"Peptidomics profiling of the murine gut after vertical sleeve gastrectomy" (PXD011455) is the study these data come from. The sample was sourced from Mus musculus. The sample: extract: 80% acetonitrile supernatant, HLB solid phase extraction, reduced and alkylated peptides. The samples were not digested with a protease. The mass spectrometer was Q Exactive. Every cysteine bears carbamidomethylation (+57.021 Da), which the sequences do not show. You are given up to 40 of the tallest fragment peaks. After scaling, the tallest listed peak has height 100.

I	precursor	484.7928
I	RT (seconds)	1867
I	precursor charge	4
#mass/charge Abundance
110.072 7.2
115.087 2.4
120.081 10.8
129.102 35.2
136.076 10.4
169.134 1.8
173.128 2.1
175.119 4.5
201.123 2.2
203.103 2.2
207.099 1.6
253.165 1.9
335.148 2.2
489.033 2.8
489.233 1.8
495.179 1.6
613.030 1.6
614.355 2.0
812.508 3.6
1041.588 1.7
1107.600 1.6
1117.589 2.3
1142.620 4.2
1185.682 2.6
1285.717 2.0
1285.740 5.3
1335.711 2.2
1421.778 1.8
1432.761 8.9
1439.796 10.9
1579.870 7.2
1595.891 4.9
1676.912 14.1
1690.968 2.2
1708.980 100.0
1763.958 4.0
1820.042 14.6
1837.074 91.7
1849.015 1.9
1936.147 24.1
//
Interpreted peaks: 110.07: imm(H), 207.10: y2, 613.03: y14^3, 1421.78: y11-18, 1439.80: y11, 1595.89: y12, 1690.97: y13-18, 1708.98: y13, 1820.04: y14-17, 1837.07: y14, 1936.15: precursor
Best candidate: VKLRQLLRHLRCRST
ID confidence: 0.40
Runners-up: VKLRPTVTNDRSAPIIR (0.25); VKLRPTVTNDRSAPLIR (0.25)
Neutral mass: 1935.142 Da